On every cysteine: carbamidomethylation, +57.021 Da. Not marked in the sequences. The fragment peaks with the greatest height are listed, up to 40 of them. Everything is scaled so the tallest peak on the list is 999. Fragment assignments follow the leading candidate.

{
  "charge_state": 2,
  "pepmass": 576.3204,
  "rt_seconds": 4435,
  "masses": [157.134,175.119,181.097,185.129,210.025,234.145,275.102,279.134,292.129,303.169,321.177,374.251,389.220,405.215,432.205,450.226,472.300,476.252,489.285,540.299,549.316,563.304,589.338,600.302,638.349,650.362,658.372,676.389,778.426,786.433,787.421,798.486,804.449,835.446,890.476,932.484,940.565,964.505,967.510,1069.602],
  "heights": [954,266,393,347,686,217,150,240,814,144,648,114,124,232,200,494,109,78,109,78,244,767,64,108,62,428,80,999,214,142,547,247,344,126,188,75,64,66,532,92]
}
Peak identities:
y2	234.15
y3	321.18
y5	563.30
y6	676.39
y7	804.45
y8	967.51
b2	185.13
b4	476.25
b5	589.34
y3-H2O	303.17
y4-H2O	432.21
y6-H2O	658.37
y7-H2O	786.43
y7-NH3	787.42
a2	157.13
internal-YQ	292.13
internal-LYQ	405.22
Call: ALYQILESSK
Confidence: 0.99
Alternatives: n/a
PTMs: none
Calculated monoisotopic mass: 1150.6234 Da
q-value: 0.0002
Organism: Salmo salar
Measured neutral mass: 1150.626 Da

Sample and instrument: The sample was prepared from Salmo salar. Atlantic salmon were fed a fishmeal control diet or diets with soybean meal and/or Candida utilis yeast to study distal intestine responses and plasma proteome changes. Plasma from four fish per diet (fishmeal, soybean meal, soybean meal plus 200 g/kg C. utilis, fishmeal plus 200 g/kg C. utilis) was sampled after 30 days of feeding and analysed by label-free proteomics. The sample: material: blood plasma. Proteolytic enzyme: trypsin. Spectrometer: Q Exactive.